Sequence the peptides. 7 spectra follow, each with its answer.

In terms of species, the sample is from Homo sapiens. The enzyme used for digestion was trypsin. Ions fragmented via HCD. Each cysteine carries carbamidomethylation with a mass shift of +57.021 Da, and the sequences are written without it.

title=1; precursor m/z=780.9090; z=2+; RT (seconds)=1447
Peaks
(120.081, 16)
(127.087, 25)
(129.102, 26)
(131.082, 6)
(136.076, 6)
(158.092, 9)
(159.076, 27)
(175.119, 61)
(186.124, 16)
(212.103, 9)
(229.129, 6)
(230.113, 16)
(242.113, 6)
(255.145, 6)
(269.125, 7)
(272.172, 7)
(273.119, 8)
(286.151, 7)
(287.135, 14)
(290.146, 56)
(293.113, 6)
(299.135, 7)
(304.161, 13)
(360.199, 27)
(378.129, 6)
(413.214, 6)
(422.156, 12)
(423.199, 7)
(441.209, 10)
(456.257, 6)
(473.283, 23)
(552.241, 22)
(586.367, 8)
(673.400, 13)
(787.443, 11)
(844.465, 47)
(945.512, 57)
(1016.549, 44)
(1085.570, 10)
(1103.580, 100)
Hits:
1. TGAGK[Carbamyl]SATGNSILGQR | 85%
2. [Carbamyl]-TGAGKSATGNSILGQR | 15%
The doubt is over which residue is modified.
What each peak is for the first candidate: 175.12 -> y(1) | 360.20 -> y(3) | 473.28 -> y(4) | 586.37 -> y(5) | 673.40 -> y(6) | 787.44 -> y(7) | 844.47 -> y(8) | 945.51 -> y(9) | 1016.55 -> y(10) | 1103.58 -> y(11) | 159.08 -> b(2) | 230.11 -> b(3) | 287.14 -> b(4) | 158.09 -> y(1)-NH3 | 286.15 -> y(2)-NH3 | 456.26 -> y(4)-NH3 | 1085.57 -> y(11)-H2O | 212.10 -> b(3)-H2O | 269.13 -> b(4)-H2O | 441.21 -> b(5)-NH3 | 131.08 -> a(2) | 229.13 -> int(GK[Carbamyl]) | 273.12 -> int(TGN)

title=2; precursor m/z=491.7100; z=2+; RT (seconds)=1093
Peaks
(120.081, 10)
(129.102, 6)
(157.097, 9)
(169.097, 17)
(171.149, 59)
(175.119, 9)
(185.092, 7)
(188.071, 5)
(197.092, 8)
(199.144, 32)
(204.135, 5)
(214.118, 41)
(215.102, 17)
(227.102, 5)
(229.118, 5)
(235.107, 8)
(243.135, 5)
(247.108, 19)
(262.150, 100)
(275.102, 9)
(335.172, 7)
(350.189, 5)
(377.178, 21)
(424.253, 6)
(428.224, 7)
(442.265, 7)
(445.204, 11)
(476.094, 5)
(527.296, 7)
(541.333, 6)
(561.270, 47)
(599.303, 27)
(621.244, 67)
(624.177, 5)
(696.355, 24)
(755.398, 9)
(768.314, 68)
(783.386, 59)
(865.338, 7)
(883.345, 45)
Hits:
1. VN[Deamidated]FEDDSR | 99%
What each peak is: 175.12 -> y(1) | 262.15 -> y(2) | 377.18 -> y(3) | 621.24 -> y(5) | 768.31 -> y(6) | 883.35 -> y(7) | 215.10 -> b(2) | 865.34 -> y(7)-H2O | 197.09 -> b(2)-H2O | 120.08 -> Imm-F

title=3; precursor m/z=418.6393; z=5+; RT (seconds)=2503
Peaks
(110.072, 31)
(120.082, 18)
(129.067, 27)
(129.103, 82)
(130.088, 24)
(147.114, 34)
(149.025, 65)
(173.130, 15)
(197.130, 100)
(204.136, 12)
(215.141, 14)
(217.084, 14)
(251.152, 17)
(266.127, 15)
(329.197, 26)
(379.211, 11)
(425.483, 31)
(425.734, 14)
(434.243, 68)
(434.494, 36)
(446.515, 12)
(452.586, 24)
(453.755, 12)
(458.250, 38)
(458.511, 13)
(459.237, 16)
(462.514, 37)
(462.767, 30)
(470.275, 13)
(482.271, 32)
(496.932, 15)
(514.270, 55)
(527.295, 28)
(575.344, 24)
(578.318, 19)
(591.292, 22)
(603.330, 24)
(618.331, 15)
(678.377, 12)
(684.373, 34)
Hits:
1. EIIHQLSIKPM[Oxidation]AHSELVK | 90%
What each peak is: 147.11 -> y(1) | 575.34 -> y(5) | 514.27 -> y(9)^2 | 578.32 -> y(10)^2 | 678.38 -> y(12)^2 | 452.59 -> y(12)^3 | 129.10 -> y(1)-H2O | 130.09 -> y(1)-NH3 | 482.27 -> y(9)-CH4SO^2 | 603.33 -> b(5)-H2O | 215.14 -> a(2) | 379.21 -> int(IHQ) | 110.07 -> Imm-H

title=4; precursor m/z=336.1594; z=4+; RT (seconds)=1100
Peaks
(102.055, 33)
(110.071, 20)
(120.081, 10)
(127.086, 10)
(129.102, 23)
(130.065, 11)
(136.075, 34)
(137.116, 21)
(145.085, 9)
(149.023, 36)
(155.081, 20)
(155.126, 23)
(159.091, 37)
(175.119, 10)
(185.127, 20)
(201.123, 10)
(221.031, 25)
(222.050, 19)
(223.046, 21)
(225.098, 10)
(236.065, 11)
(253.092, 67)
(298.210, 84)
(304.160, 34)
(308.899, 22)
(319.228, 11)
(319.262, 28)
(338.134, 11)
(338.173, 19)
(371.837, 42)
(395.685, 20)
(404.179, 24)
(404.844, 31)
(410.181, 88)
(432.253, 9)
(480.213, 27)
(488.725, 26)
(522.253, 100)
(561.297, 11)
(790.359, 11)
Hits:
1. IDHWN[Deamidated]NEKER | 95%
2. IDHWNN[Deamidated]EKER | 5%
The doubt is over which residue is modified.
What each peak is for the first candidate: 175.12 -> y(1) | 304.16 -> y(2) | 432.25 -> y(3) | 561.30 -> y(4) | 338.17 -> y(5)^2 | 790.36 -> y(6) | 395.69 -> y(6)^2 | 488.73 -> y(7)^2 | 371.84 -> y(8)^3 | 410.18 -> y(9)^3 | 480.21 -> y(7)-NH3^2 | 201.12 -> a(2) | 102.06 -> Imm-E | 110.07 -> Imm-H | 159.09 -> Imm-W

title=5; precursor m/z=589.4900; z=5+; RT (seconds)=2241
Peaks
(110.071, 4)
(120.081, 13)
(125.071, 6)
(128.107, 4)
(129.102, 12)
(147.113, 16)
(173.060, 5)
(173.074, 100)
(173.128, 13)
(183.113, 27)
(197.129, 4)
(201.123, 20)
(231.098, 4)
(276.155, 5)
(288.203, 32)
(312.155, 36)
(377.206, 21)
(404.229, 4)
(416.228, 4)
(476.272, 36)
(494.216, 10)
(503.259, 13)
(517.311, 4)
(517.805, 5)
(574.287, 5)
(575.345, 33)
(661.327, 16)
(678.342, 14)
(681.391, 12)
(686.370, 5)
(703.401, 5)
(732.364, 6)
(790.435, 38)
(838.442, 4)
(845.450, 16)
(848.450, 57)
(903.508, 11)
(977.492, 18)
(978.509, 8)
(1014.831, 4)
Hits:
1. [Acetyl]-MPSHQGAEQQQQQHHVFISQVVTEK | 90%
What each peak is: 147.11 -> y(1) | 276.16 -> y(2) | 377.21 -> y(3) | 476.27 -> y(4) | 575.35 -> y(5) | 703.40 -> y(6) | 790.44 -> y(7) | 903.51 -> y(8) | 129.10 -> y(1)-H2O | 686.37 -> y(6)-NH3 | 110.07 -> Imm-H | 120.08 -> Imm-F

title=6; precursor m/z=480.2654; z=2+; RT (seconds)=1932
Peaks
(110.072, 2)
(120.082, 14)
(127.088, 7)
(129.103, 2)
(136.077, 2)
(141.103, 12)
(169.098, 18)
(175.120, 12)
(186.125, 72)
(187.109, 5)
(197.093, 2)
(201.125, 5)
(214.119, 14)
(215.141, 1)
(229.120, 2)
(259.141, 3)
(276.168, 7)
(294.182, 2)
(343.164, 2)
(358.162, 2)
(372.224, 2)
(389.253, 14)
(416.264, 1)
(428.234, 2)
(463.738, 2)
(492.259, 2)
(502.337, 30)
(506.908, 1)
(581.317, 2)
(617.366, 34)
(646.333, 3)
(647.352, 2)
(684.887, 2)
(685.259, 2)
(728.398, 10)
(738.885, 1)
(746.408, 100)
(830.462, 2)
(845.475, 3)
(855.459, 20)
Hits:
1. NVQ[Deamidated]DIITR | 99%
What each peak is: 175.12 -> y(1) | 276.17 -> y(2) | 389.25 -> y(3) | 502.34 -> y(4) | 617.37 -> y(5) | 746.41 -> y(6) | 845.48 -> y(7) | 214.12 -> b(2) | 343.16 -> b(3) | 259.14 -> y(2)-NH3 | 372.22 -> y(3)-NH3 | 728.40 -> y(6)-H2O | 197.09 -> b(2)-NH3 | 186.13 -> a(2) | 201.13 -> int(VQ[Deamidated]-CO) | 215.14 -> int(IT) | 229.12 -> int(VQ[Deamidated]) | 358.16 -> int(Q[Deamidated]DI)

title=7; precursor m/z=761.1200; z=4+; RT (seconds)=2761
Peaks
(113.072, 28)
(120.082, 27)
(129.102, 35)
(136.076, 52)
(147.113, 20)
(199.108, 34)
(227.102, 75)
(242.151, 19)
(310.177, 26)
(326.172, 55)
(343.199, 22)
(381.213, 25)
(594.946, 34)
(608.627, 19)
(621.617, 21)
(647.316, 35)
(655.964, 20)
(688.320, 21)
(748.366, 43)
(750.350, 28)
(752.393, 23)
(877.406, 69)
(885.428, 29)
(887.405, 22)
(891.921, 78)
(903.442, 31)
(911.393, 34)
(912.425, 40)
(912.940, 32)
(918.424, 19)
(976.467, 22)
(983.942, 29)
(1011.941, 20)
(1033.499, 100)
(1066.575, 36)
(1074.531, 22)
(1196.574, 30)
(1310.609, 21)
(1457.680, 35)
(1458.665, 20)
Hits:
1. [Acetyl]-ATDKDITGTLSNPEVFNYGVETHEAYK | 90%
What each peak is: 147.11 -> y(1) | 310.18 -> y(2) | 381.21 -> y(3) | 647.32 -> y(5) | 748.37 -> y(6) | 877.41 -> y(7) | 976.47 -> y(8) | 1033.50 -> y(9) | 1196.57 -> y(10) | 1310.61 -> y(11) | 1457.68 -> y(12) | 891.92 -> y(15)^2 | 594.95 -> y(15)^3 | 129.10 -> y(1)-H2O | 983.94 -> y(17)-NH3^2 | 1074.53 -> b(20)-NH3^2 | 199.11 -> int(PE-CO) | 227.10 -> int(PE) | 326.17 -> int(PEV) | 750.35 -> int(PEVFNY) | 120.08 -> Imm-F | 136.08 -> Imm-Y